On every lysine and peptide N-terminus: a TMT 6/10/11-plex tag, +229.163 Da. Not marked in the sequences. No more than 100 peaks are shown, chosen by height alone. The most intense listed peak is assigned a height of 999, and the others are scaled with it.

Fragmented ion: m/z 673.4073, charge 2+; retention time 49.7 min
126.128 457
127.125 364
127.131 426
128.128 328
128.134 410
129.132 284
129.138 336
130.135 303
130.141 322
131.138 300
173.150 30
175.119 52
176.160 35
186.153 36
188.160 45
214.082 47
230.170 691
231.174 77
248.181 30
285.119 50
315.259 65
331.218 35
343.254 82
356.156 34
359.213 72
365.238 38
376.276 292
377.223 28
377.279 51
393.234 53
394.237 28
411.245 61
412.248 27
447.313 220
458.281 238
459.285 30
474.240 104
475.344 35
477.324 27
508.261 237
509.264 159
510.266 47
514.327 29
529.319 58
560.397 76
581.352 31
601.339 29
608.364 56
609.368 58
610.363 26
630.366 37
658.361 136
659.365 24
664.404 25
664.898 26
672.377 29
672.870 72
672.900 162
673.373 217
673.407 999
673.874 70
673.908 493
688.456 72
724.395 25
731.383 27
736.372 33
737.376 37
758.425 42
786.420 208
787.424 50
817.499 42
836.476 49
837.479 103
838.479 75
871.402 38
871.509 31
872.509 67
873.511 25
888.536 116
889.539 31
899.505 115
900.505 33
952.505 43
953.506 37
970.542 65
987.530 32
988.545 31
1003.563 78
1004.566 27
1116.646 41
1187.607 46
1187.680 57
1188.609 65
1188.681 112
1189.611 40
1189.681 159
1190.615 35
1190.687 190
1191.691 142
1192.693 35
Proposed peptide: LDAEQIAK
Certainty: 99%
Modified residues: only the fixed ones
Elemental formula: C54[13C]8H106N12[15N]2O18
Mass error: -1.3 ppm
Matched intensity: 69%
Backbone bonds with an ion: 7 of 7
From protein: Eukaryotic translation initiation factor 3 subunit A (eIF3a, Q9VN25)
Location: 667-674
Matched peaks: 376.276 [y1]; 447.313 [y2]; 560.397 [y3]; 688.456 [y4]; 817.499 [y5]; 888.536 [y6]; 1003.563 [y7]; 343.254 [b1]; 458.281 [b2]; 529.319 [b3]; 658.361 [b4]; 786.420 [b5]; 899.505 [b6]; 970.542 [b7]; 871.509 [y6-NH3]; 315.259 [a1]; 630.366 [a4]; 758.425 [a5]; 664.404 [precursor-H2O(2+)]; 664.898 [precursor-NH3(2+)]; 673.407 [precursor(2+)]; 230.170 [intact tag]; 126.128 [reporter]; 127.125 [reporter]; 127.131 [reporter]; 128.128 [reporter]; 128.134 [reporter]; 129.132 [reporter]; 129.138 [reporter]; 130.135 [reporter]; 130.141 [reporter]; 131.138 [reporter]; 231.174 [intact tag iso1]; 377.279 [y1 iso1]; 459.285 [b2 iso1]; 659.365 [b4 iso1]; 673.908 [precursor(2+) iso1]; 787.424 [b5 iso1]; 889.539 [y6 iso1]; 900.505 [b6 iso1]; 1004.566 [y7 iso1]

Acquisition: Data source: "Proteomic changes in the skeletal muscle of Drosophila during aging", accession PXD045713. The sample was taken from Drosophila melanogaster. Sample details: run type: fraction series; strain: w1118; material: thorax (skeletal muscle), male; mixed conditions: age 1 week and 8 weeks; fraction: 14. The proteins underwent trypsin digestion. The instrument was Orbitrap Fusion, and the fragmentation method was HCD.